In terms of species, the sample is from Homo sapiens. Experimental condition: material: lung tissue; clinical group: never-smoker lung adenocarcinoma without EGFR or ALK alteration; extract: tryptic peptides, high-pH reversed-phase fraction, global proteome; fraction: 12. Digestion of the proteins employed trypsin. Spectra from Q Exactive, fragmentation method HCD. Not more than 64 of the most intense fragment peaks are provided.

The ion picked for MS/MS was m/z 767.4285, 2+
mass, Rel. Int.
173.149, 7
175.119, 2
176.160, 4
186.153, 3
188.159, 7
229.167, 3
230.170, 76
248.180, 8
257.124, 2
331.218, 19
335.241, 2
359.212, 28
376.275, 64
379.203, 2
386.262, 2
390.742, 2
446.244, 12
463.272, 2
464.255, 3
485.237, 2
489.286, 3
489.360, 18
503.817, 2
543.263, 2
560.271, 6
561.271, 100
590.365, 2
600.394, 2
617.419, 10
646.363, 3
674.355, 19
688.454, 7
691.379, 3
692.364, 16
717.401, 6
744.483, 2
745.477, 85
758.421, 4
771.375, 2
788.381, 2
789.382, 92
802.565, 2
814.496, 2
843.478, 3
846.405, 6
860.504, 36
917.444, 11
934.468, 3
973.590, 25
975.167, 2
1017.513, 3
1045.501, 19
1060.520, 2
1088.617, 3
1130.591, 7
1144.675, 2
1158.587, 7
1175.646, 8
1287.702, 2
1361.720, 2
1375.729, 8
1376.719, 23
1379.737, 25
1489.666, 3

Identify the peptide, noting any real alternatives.
[TMT6plex]-ESDLN[Deamidated]GAQIK[TMT6plex]
Confidence in the match: 0.99
Not ruled out: none

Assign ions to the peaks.
tag ion = 230.170, int. GAQ = 257.124, a1 = 331.218, b1 = 359.212, y1 = 376.275, b2 = 446.244, y2 = 489.360, b3-H2O = 543.263, b3 = 561.271, y3-NH3 = 600.394, y3 = 617.419, a4 = 646.363, b4 = 674.355, y4 = 688.454, y5 = 745.477, p-H2O++ = 758.421, b5-H2O = 771.375, b5 = 789.382, y6-NH3 = 843.478, b6 = 846.405, y6 = 860.504, b7 = 917.444, y7 = 973.590, b8 = 1045.501, y8 = 1088.617, a9 = 1130.591, b9 = 1158.587, y9 = 1175.646

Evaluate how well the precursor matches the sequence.
Error in ppm: -1.8 (calculated m/z 767.4299).